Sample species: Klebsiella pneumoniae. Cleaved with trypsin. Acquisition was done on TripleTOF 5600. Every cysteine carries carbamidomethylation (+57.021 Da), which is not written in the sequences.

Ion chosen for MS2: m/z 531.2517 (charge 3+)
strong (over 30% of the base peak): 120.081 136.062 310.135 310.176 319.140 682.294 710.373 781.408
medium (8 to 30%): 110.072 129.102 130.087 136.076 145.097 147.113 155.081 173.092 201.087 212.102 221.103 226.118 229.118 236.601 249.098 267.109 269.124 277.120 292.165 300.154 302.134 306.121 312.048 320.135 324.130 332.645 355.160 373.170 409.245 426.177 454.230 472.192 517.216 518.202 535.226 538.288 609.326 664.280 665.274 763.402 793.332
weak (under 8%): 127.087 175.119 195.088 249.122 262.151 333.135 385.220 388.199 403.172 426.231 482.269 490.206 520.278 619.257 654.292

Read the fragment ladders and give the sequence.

Precursor m/z = 531.2517, charge = 3+, neutral mass = 1590.733 Da.

Start at 19.018 (water plus a proton) and follow the y series from the C-terminus:
y1 147.113: +128.095 = K
y2 310.176: +163.063 = Y
y3 409.245: +99.069 = V
y4 538.288: +129.043 = E
y5 609.326: +71.038 = A
y6 710.373: +101.047 = T
y7 781.408: +71.035 = A
Delta mass, final y ion to intact peptide (MH+): 810.33 = a stretch of undetermined residues

b ladder, starting at 1.007 for a proton, read from the N-terminus:
b2 267.109: +266.102 = a gap that could be E + H
b3 324.130: +57.021 = G
b5 535.226: +211.096 = a gap that could be N + P
b6 682.294: +147.068 = F

Joining the ladders at b 682.294 and y 781.408: 129.05 = E

Result: [266.102 Da]G[211.096 Da]FEATAEVYK, incomplete where a mass is shown.

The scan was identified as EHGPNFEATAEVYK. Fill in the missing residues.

- EH: calculated 266.102, observed 266.102
- PN: calculated 211.096, observed 211.096
Calculated mass 1590.731 Da; observed 1590.733 Da.

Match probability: 99%
Ions assigned: 110.072 = Imm-H, 120.081 = Imm-F, 127.087 = int. GP-CO, 129.102 = y1-H2O, 130.087 = y1-NH3, 136.076 = Imm-Y, 145.097 = int. AT-CO, 147.113 = y1, 155.081 = int. GP, 173.092 = int. AT, 195.088 = int. HG, 201.087 = int. EA, 212.102 = int. PN, 229.118 = int. EV, 249.098 = b2-H2O, 249.122 = int. FE-CO, 267.109 = b2, 269.124 = int. GPN, 277.120 = int. FE, 292.165 = y2-H2O, 300.154 = int. AEV, 302.134 = int. EAT, 306.121 = b3-H2O, 310.176 = y2, 324.130 = b3, 332.645 = b6-H2O++, 333.135 = b6-NH3++, 373.170 = int. EATA, 403.172 = b4-H2O, 409.245 = y3, 517.216 = b5-H2O, 518.202 = b5-NH3, 520.278 = y4-H2O, 535.226 = b5, 538.288 = y4, 609.326 = y5, 664.280 = b6-H2O, 665.274 = b6-NH3, 682.294 = b6, 710.373 = y6, 763.402 = y7-H2O, 781.408 = y7, 793.332 = b7-H2O